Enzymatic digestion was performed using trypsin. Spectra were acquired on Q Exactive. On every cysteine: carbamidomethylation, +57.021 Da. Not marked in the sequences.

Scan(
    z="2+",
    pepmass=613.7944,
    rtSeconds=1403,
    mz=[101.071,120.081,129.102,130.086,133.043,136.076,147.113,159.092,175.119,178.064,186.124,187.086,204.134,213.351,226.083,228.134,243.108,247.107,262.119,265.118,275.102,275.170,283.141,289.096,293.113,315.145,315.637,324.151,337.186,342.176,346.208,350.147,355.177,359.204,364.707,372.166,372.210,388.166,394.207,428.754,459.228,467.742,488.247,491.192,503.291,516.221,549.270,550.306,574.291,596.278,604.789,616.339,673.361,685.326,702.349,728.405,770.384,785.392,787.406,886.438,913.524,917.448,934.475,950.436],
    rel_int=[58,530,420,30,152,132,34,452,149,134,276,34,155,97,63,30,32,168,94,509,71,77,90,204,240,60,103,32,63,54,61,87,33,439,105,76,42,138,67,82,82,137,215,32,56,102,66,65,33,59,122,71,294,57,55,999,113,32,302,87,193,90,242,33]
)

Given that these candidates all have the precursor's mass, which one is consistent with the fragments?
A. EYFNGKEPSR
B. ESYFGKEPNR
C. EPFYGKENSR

A = EYFNGKEPSR. The matched b and y ions number 12 for A, 2 for B and 2 for C.

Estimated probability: 0.99
Peaks accounted for: 120.081 (imm(F)); 265.118 (a2); 359.204 (y3); 787.406 (y7); 673.361 (y6); 186.124 (internal GK); 934.475 (y8); 293.113 (b2); 488.247 (y4); 175.119 (y1); 467.742 (y8^2+); 136.076 (imm(Y)); 604.789 (parent-H2O^2+); 770.384 (y7-NH3); 262.119 (internal FN); 917.448 (y8-NH3); 459.228 (y8-NH3^2+); 275.102 (b2-H2O); 616.339 (y5); 394.207 (y7^2+); 549.270 (y9^2+); 337.186 (y6^2+); 342.176 (y3-NH3)